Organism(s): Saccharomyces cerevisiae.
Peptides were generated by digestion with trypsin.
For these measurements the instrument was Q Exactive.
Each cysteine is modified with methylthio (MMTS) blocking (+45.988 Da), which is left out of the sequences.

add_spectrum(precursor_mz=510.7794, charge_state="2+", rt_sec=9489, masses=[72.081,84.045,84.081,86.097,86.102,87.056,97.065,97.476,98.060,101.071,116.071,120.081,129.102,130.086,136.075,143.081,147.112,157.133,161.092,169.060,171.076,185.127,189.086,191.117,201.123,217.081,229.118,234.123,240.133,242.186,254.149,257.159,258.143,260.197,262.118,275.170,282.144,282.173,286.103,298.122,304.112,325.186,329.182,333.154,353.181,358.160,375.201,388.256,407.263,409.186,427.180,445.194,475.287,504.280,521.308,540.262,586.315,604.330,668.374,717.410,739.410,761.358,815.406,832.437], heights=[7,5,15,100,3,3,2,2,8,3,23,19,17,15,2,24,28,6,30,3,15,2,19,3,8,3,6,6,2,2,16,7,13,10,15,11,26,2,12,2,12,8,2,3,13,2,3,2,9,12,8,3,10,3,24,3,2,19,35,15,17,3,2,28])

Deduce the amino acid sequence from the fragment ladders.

For the precursor at m/z 510.7794 in charge state 2+, the neutral mass is 1019.544 Da.

Starting from water plus a proton (19.018), the y series reads from the C-terminus:
y1 147.112: +128.094 = K
y2 260.197: +113.085 = L/I
y3 407.263: +147.066 = F
y4 521.308: +114.045 = N
y5 668.374: +147.066 = F
y6 739.410: +71.036 = A
Going from the last y ion to the whole peptide (MH+): 281.14 = a gap of unknown composition

b ladder from the N-terminus, baseline proton = 1.007:
b? 169.060: +168.053 = a gap of unknown composition
b? 282.144: +113.084 = L/I
b? 353.181: +71.037 = A
b? 761.358: +408.177 = a gap of unknown composition
Taking water and the last b ion from MH+ leaves 241.18 = a gap consistent with K + L/I

Together the steps give <168.053>LAFNFLK, with each open stretch written as its mass. I and L are not distinguished.

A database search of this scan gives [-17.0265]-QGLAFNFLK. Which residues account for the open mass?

The gap of 168.053 is [-17.0265]-QG, calculated 168.053.
The whole peptide comes to 1019.544 Da, against 1019.544 measured.

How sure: near certain
Fragment matches: a1 at 84.045; imm K-17 at 84.081; imm L/I at 86.097; imm N at 87.056; imm Q at 101.071; imm F at 120.081; y1-18 at 129.102; y1-17 at 130.086; y1 at 147.112; LA-28 internal at 157.133; b2 at 169.060; LA internal at 185.127; FN-28 internal at 234.123; y2-18 at 242.186; a3 at 254.149; y2 at 260.197; FN internal at 262.118; b3 at 282.144; a4 at 325.186; AFN internal at 333.154; b4 at 353.181; NFL internal at 375.201; y3 at 407.263; FNF internal at 409.186; y4-17 at 504.280; y4 at 521.308; y5 at 668.374; y6 at 739.410; b7 at 761.358